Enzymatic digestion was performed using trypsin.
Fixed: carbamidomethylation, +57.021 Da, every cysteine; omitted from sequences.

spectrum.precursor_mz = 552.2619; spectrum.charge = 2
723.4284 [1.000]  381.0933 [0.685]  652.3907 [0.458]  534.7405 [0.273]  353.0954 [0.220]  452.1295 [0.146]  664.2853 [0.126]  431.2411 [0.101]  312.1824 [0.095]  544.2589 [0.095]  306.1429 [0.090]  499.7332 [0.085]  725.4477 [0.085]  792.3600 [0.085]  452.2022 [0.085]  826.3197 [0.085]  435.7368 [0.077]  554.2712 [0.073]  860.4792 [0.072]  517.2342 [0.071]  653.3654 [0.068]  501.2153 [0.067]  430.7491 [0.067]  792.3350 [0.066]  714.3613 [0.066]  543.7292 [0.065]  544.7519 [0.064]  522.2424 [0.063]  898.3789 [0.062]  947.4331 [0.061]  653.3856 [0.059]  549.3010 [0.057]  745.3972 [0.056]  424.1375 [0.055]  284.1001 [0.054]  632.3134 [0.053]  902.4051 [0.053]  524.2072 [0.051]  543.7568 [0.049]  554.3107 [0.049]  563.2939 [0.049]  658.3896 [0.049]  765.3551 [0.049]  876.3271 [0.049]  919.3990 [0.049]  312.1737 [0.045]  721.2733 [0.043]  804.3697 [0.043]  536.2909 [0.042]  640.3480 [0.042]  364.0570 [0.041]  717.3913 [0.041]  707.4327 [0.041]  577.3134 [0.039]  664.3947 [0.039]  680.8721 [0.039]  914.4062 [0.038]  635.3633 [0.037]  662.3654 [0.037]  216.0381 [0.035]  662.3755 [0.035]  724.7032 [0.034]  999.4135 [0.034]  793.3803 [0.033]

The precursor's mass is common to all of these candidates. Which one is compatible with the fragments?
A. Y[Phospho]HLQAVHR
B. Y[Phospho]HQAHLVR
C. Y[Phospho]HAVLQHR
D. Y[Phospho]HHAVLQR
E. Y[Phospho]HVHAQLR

Y[Phospho]HAVLQHR (C). Matched ions (b and y): 6 for A, 4 for B, 9 for C, 4 for D and 4 for E.

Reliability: high, 99%
Fragment assignments:
- 216.0381: a1
- 312.1737: y2
- 353.0954: a2
- 381.0933: b2
- 424.1375: a3
- 430.7491: y7^2+
- 452.1295: b3
- 536.2909: y4-NH3
- 543.7568: parent-NH3^2+
- 635.3633: y5-NH3
- 652.3907: y5
- 664.2853: b5
- 723.4284: y6
- 792.3350: b6
- 860.4792: y7